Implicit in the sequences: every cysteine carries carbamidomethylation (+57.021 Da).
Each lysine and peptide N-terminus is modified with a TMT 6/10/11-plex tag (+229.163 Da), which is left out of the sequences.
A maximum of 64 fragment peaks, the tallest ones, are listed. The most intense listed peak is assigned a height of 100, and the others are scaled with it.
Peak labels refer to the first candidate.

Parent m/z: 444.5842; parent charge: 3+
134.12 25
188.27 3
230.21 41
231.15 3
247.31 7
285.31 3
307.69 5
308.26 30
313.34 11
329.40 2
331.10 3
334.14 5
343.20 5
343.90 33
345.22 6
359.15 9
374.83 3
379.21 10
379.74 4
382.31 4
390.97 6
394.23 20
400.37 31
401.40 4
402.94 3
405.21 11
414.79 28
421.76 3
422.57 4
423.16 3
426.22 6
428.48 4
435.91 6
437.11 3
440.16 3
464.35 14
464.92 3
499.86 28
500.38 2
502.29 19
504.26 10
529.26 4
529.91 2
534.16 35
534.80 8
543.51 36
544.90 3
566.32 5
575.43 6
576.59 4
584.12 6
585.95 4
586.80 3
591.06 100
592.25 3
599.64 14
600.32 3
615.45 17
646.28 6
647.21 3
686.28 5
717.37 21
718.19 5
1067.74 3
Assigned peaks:
y(1)	134.12
y(3)	334.14
y(4)	405.21
y(5)	504.26
y(6)	575.43
y(7)	646.28
y(8)	717.37
b(3)	502.29
b(4)	615.45
b(4)²⁺	308.26
b(5)²⁺	343.90
b(6)²⁺	379.21
b(7)²⁺	414.79
b(8)²⁺	464.35
b(9)²⁺	499.86
b(10)²⁺	543.51
b(11)²⁺	599.64
b(10)-H2O²⁺	534.16
b(11)-H2O²⁺	591.06
y(7) 13C	647.21
y(8) 13C	718.19
First choice: SNAIAAAVASLD, probability 0.90
Modifications: only the fixed ones
Chemical formula: C54[13C]4H99N14[15N]O20
Matched intensity: 64%
Bonds covered: 9 of 11
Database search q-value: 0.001
Precursor neutral mass: 1330.731 Da

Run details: The material is from Paulinella chromatophora. Experimental condition: material: cells; channels: 10 differential centrifugation fractions plus whole cell lysate. The proteins underwent trypsin digestion. Acquisition: CID on Orbitrap Fusion Lumos. Fragments were measured at unit resolution, so match them within 0.5 m/z.